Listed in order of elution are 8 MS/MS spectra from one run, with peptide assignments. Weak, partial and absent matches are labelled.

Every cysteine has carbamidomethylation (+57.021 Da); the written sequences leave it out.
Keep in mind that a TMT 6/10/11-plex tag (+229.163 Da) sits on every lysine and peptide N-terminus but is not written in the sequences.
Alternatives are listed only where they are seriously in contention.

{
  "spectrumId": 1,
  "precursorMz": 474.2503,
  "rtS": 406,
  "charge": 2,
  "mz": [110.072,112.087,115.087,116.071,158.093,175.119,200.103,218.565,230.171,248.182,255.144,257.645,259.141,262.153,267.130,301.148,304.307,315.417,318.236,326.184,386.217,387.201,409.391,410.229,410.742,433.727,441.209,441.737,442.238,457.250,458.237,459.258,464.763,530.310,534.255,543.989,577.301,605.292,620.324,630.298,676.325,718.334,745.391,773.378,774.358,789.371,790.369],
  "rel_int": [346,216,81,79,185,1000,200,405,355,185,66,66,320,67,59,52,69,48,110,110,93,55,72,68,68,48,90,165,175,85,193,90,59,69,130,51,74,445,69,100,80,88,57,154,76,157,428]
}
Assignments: no ion series assigned
Suggested sequence: unassigned

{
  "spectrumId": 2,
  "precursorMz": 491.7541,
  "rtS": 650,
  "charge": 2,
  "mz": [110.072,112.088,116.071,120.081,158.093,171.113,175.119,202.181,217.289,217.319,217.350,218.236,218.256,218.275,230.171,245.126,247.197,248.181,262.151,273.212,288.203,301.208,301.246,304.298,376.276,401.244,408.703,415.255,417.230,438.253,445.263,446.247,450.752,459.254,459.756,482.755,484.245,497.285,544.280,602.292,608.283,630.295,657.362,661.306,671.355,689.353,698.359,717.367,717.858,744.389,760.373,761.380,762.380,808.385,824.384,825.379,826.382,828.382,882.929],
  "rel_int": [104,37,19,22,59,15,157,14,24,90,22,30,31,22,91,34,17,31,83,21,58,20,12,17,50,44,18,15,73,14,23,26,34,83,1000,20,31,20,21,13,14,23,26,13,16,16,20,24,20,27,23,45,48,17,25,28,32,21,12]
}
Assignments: no ion series assigned
Suggested sequence: unidentified

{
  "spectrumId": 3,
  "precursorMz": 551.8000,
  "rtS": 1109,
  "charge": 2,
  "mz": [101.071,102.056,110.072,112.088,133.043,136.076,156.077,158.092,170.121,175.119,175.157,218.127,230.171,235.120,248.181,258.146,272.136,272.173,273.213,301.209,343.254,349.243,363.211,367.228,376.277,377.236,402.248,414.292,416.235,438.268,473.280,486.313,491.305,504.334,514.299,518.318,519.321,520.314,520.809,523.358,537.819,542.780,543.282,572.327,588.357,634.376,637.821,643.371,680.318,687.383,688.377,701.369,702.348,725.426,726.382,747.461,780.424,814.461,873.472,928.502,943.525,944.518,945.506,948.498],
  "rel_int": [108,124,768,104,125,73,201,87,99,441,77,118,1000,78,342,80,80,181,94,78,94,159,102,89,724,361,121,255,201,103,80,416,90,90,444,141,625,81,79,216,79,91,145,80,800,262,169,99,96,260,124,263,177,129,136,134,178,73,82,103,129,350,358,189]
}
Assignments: no ion series assigned
Suggested sequence: unassigned

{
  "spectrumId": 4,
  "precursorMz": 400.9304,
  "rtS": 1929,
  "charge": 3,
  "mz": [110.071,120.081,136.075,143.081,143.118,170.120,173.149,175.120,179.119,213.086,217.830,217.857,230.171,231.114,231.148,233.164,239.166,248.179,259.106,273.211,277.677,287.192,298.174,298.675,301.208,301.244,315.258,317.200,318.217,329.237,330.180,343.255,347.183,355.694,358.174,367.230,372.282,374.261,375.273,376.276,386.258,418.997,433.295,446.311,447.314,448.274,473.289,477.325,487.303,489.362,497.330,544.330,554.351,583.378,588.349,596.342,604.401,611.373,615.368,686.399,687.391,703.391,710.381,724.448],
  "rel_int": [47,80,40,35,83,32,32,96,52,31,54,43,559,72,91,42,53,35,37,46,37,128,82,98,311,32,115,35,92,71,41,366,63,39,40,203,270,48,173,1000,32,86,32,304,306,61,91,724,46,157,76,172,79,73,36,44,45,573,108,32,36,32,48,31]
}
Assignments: 376.276 -> y1+ | 477.325 -> y2+ | 239.166 -> y2++ | 554.351 -> b3+ | 611.373 -> b4+ | 287.192 -> y3-NH3++ | 583.378 -> a4+ | 230.171 -> tag ion
Suggested sequence: QVPGLTK
Chance of being right: 0.35
Close rivals: none found

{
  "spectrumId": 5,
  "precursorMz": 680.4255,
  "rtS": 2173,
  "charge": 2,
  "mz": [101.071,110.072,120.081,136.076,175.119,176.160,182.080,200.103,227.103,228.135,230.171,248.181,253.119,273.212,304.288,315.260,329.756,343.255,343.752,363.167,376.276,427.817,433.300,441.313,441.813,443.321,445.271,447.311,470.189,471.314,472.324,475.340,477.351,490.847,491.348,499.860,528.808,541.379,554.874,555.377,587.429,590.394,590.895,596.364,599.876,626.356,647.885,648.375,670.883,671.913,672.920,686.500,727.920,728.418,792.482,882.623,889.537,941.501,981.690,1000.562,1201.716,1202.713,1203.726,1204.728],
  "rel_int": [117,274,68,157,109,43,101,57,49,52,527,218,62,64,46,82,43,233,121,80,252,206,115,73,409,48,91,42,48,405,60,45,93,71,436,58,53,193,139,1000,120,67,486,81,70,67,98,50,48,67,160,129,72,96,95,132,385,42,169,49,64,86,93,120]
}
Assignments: 376.276 -> y1+ | 433.300 -> y2+ | 596.364 -> y3+ | 792.482 -> y5+ | 889.537 -> y6+ | 445.271 -> y6++ | 343.255 -> b1+ | 471.314 -> b2+ | 1000.562 -> y7-NH3+ | 315.260 -> a1+ | 443.321 -> a2+ | 671.913 -> precursor-NH3++ | 101.071 -> imm Q | 136.076 -> imm Y | 230.171 -> tag ion
Suggested sequence: LQPPVYGK
Chance of being right: 0.80
Close rivals: none found

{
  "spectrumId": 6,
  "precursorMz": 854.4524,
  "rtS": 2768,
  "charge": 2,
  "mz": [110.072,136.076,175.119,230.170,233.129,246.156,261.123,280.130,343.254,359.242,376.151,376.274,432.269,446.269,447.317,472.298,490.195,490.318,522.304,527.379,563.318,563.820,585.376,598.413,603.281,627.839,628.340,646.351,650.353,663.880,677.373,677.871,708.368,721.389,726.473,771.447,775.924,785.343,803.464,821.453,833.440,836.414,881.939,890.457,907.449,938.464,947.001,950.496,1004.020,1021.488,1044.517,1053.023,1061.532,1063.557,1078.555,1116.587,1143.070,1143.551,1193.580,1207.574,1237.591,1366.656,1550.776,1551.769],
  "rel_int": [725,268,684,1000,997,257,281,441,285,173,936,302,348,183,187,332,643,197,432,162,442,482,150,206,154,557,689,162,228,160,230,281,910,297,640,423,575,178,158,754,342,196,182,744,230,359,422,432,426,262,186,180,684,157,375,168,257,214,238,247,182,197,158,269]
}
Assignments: no ion series assigned
Suggested sequence: no confident match
Some peaks fit a peptide that may have been co-isolated: ALIAQHFDEVWNADACNK, charge 3, m/z 854.11; its peaks: 376.274 -> y1+ | 490.318 -> y2+ | 527.379 -> b3+ | 598.413 -> b4+ | 650.353 -> y3+ | 721.389 -> y4+ | 726.473 -> b5+ | 836.414 -> y5+ | 907.449 -> y6+ | 1021.488 -> y7+ | 1207.574 -> y8+

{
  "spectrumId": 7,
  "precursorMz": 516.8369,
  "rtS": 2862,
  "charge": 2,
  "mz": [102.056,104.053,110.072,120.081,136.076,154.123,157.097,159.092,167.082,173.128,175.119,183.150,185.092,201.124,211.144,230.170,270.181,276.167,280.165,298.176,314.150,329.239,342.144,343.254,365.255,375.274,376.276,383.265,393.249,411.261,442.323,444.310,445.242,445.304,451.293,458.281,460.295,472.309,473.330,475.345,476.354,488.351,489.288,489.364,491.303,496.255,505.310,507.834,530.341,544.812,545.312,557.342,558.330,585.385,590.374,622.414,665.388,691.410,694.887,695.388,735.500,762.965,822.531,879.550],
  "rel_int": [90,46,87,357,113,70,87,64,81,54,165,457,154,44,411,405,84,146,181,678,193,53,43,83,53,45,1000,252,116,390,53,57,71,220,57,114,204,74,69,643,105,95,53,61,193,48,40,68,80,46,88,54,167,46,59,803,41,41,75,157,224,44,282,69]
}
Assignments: no ion series assigned
Suggested sequence: unidentified

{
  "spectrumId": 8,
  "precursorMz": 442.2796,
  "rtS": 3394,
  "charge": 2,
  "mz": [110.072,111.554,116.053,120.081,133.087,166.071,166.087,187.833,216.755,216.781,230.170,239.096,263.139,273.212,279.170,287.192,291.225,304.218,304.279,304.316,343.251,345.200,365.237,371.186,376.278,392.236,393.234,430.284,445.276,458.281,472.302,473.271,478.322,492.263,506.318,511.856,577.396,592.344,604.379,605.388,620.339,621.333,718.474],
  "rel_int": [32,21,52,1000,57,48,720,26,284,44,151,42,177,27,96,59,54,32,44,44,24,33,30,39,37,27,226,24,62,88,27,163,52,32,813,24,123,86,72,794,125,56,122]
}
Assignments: no ion series assigned
Suggested sequence: no reliable match

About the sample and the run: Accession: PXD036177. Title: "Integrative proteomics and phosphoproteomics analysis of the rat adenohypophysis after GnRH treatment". Source organism: Rattus norvegicus. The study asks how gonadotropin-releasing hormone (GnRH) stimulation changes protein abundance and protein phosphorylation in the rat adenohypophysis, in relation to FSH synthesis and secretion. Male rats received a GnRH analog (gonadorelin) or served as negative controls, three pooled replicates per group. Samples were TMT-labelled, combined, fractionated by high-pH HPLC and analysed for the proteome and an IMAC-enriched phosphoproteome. The sample: material: adenohypophysis; multiplexed conditions: negative control and GnRH (gonadorelin) treated. The proteins underwent trypsin digestion. The mass spectrometer used was Q Exactive HF, with HCD as the fragmentation method.